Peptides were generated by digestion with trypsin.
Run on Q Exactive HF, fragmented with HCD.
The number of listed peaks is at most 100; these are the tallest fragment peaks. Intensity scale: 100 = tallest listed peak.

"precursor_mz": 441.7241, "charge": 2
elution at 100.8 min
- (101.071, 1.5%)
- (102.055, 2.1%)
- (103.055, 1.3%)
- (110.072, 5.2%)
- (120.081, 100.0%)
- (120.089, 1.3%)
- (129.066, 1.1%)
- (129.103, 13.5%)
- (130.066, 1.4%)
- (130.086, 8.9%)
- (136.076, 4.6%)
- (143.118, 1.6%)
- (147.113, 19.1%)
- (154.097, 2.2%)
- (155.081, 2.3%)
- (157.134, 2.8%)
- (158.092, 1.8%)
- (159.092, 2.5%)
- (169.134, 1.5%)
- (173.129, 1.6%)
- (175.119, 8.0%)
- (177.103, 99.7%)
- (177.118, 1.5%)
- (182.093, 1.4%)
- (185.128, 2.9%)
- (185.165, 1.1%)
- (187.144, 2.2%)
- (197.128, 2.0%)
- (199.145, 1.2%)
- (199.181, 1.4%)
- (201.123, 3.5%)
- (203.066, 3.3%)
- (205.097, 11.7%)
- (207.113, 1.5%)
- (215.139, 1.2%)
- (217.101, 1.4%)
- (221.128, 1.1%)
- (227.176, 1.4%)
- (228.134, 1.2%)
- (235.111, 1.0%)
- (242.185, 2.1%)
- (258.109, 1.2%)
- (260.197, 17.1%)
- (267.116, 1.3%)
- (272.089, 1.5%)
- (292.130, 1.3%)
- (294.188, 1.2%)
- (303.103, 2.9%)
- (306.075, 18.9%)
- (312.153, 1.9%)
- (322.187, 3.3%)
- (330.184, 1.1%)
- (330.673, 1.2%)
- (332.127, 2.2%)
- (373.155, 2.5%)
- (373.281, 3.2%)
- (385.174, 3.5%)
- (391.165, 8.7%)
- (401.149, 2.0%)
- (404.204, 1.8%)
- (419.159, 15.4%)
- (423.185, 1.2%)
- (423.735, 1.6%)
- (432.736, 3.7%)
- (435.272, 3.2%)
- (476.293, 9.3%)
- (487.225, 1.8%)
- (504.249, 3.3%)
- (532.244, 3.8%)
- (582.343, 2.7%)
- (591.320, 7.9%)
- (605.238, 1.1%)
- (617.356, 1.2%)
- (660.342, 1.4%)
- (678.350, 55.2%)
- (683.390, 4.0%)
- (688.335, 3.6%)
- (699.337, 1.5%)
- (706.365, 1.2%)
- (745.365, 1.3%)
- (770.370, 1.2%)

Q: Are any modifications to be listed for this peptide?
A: No.

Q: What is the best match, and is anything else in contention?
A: GFSDCLLK (secure)

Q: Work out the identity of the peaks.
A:
ion	m/z
imm. F	120.081
y1-H2O	129.103
y1-NH3	130.086
y1	147.113
a2	177.103
LL-CO internal	199.181
SD internal	203.066
b2	205.097
FS-CO internal	207.113
CL internal	217.101
LL internal	227.176
FS internal	235.111
y2-H2O	242.185
y2	260.197
b3	292.130
SDC internal	306.075
CLL internal	330.184
y6-H2O²⁺	330.673
DCL internal	332.127
y3	373.281
y7-H2O²⁺	404.204
SDCL internal	419.159
y4	476.293
y5	591.320
b6-H2O	605.238
y6-H2O	660.342
y6	678.350

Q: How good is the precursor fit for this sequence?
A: +2.2 ppm, based on a calculated m/z of 441.7231.

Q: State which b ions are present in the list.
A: b2 and b3.

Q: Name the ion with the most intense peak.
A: At m/z 120.081: imm. F, corresponding to the immonium ion of phenylalanine.

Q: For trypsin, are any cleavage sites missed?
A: It has none.